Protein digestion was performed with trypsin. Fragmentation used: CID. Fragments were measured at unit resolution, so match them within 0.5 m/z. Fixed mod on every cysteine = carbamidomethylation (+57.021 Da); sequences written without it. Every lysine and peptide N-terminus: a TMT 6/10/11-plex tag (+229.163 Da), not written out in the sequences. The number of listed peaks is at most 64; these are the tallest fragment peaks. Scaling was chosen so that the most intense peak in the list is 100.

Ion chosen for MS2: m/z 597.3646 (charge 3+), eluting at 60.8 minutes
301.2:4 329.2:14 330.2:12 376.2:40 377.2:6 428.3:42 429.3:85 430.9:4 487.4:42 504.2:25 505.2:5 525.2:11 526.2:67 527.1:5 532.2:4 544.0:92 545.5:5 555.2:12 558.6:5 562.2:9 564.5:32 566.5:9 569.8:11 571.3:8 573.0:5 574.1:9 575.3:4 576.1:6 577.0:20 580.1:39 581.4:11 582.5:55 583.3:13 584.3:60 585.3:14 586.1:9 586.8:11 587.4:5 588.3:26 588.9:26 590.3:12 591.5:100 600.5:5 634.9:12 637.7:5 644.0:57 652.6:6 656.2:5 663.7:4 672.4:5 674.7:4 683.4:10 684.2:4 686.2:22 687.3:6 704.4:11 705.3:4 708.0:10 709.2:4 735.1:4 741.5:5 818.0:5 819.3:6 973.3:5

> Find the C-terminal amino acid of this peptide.
That is lysine (K).

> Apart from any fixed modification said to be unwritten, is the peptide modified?
Nope.

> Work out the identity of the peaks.
- b9²⁺, 544.0
- b4-H2O, 526.2
- b11²⁺, 644.0
- b8²⁺ or b3, 487.4
- y1, 376.2
- y8²⁺, 580.1
- y2, 504.2
- b11-H2O²⁺, 634.9
- y4, 704.4
- b12²⁺, 708.0
- y1 13C, 377.2
- y10²⁺, 652.6
- b10²⁺, 600.5
- y2 13C, 505.2
- b4-H2O 13C, 527.1
- b7²⁺, 430.9
- y4 13C, 705.3

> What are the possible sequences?
  SAVGSTQLLLSQK - 99%

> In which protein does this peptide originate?
Disks large-associated protein 3 (Dlgap3, Q6PFD5), residues 833 to 845.